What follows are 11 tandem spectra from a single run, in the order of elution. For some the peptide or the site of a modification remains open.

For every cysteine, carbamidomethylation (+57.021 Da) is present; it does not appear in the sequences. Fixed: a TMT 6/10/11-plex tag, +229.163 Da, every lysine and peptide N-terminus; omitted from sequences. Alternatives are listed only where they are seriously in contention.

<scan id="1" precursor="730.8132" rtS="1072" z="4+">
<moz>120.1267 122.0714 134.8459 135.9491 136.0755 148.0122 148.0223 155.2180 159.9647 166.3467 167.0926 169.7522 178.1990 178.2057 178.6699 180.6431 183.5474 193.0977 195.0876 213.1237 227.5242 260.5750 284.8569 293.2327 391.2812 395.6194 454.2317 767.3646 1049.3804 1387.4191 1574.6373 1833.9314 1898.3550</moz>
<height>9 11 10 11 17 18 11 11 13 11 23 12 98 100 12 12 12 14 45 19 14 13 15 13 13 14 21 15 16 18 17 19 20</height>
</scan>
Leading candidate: none found

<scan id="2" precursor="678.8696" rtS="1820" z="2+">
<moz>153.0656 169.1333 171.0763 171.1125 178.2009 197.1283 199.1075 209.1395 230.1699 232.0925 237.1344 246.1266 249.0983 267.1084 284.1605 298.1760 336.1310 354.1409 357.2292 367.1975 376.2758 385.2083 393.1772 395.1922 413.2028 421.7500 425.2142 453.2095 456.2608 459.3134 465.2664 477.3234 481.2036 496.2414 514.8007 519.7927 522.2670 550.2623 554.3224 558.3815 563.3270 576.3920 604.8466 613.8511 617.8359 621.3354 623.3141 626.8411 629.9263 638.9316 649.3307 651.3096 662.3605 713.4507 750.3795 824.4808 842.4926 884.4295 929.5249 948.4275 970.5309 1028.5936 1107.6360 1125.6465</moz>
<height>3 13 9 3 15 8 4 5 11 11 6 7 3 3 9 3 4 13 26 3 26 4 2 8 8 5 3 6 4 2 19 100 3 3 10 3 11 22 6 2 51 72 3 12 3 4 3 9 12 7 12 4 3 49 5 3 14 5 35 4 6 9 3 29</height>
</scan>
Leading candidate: not identified

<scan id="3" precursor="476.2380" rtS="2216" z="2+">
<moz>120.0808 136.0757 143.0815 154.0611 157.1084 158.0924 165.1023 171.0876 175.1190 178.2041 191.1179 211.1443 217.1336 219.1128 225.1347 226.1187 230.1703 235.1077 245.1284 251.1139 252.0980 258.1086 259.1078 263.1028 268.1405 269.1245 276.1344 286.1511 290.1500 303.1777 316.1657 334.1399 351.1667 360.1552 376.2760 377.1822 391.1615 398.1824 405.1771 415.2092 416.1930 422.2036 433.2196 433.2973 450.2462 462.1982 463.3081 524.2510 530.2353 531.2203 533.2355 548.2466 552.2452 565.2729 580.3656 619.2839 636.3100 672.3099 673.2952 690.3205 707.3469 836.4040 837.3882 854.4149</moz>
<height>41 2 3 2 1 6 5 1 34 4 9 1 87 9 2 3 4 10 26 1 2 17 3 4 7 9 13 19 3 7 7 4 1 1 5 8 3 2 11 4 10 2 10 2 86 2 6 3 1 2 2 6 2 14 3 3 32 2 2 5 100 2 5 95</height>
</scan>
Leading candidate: no peptide assigned

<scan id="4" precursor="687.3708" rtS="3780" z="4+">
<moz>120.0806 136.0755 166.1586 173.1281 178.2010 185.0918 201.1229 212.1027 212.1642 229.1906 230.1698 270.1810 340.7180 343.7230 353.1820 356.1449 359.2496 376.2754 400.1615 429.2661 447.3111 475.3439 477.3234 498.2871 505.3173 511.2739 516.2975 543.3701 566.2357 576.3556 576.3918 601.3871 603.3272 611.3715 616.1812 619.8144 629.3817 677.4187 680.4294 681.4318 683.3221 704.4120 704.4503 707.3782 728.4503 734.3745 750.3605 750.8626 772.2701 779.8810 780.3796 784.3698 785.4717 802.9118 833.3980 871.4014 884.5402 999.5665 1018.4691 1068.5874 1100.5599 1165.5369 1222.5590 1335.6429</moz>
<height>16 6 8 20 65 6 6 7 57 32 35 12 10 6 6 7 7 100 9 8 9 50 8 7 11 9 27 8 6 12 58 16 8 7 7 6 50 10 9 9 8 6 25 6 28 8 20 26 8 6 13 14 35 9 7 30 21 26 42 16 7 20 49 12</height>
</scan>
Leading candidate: unidentified

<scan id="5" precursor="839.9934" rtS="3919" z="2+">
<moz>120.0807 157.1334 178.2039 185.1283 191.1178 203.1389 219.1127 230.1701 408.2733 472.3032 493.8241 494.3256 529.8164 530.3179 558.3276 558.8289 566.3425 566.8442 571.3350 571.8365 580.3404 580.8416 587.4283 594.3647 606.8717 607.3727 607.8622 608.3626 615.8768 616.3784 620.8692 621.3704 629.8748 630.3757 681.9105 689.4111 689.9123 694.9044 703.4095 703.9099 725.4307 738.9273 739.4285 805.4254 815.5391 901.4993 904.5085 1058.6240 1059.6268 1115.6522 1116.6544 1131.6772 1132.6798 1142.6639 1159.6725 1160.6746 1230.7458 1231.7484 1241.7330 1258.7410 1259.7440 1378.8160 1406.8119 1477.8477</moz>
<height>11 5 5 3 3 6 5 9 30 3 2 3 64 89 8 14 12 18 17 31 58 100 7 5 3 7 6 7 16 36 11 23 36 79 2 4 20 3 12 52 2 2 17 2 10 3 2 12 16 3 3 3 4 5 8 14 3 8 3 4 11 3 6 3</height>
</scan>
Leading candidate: no confident match

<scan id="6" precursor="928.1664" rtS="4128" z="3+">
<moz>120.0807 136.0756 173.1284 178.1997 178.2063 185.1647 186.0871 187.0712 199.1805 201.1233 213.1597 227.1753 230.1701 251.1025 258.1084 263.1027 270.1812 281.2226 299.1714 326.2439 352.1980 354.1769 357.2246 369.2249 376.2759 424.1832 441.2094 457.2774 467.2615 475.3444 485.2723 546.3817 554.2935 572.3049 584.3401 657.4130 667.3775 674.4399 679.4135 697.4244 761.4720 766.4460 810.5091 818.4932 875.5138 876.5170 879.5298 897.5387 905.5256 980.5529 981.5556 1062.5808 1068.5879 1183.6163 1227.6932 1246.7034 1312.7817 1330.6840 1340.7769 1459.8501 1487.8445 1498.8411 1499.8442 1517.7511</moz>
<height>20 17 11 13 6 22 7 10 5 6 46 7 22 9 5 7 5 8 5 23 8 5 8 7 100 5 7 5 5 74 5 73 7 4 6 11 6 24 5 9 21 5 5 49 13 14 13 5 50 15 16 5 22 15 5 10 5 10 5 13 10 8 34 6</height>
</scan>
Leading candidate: no confident match

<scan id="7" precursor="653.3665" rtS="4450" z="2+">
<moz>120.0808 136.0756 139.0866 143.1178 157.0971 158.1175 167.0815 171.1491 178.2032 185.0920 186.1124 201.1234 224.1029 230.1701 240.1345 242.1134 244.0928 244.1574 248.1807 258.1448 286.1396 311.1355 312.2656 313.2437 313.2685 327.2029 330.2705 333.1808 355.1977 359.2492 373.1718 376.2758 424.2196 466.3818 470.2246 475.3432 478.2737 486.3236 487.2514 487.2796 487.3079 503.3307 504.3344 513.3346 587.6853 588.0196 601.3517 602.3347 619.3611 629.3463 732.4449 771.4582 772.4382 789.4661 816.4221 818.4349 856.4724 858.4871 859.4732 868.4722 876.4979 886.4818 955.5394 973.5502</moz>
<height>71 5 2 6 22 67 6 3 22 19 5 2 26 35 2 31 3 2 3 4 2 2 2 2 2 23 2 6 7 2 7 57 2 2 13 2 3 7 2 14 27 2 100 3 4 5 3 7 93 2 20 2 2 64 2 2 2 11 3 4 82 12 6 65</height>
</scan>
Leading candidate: not identified

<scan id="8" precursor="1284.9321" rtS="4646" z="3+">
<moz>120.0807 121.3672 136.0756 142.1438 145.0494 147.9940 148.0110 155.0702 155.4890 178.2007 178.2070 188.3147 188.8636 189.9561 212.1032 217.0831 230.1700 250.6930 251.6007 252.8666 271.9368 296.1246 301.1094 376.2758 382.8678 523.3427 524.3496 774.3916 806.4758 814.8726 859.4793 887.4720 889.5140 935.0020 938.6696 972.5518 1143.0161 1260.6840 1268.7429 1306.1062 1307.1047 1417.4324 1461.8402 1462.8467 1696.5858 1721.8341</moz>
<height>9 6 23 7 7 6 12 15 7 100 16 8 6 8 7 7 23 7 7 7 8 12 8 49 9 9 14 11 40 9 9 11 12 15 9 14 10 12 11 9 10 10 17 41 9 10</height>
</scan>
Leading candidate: unidentified

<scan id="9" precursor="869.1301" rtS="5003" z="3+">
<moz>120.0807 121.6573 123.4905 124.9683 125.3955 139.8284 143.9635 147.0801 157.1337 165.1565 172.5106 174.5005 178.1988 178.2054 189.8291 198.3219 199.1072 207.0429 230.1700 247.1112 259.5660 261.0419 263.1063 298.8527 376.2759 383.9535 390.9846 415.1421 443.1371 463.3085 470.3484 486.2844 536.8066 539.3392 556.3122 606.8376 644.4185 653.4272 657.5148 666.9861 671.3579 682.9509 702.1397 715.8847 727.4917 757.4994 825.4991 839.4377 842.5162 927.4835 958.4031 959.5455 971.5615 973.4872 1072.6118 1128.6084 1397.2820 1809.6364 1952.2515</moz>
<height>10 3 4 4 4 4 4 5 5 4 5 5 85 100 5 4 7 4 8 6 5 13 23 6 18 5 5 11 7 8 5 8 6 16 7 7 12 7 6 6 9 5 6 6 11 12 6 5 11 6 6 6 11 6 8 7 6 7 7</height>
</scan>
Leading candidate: unassigned

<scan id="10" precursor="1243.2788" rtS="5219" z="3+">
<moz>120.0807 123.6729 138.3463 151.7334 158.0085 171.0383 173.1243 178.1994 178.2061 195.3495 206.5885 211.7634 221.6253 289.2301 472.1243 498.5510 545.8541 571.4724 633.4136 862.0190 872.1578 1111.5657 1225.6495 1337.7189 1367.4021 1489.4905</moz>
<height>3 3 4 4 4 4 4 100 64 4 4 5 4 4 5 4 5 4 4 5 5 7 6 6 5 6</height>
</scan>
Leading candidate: no peptide assigned

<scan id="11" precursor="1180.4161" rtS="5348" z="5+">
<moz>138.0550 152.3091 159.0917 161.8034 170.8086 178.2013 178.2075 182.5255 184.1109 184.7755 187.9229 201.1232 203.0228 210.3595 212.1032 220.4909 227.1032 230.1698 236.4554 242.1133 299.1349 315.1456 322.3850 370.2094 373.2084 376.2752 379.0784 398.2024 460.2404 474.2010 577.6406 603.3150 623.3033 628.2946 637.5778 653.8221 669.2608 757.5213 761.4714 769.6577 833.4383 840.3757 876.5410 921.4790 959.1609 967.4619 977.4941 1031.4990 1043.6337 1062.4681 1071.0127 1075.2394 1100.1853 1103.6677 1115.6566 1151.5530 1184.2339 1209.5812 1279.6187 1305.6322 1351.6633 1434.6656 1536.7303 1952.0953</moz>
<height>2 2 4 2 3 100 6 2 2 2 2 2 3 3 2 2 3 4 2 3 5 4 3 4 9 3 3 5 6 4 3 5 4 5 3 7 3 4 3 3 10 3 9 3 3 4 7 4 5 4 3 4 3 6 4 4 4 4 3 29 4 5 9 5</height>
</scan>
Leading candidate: no reliable match

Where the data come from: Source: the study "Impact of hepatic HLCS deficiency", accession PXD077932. Sample: Mus musculus. Recorded for this sample: run type: fraction series; material: liver; genotype: Hlcs floxed; time: 24 h fasted; tmt mix: eGFP-injected control and iCre-injected Hlcs liver knockout; fraction: 7. Protein cleavage by trypsin. The instrument was Orbitrap Fusion Lumos, and the fragmentation method was HCD.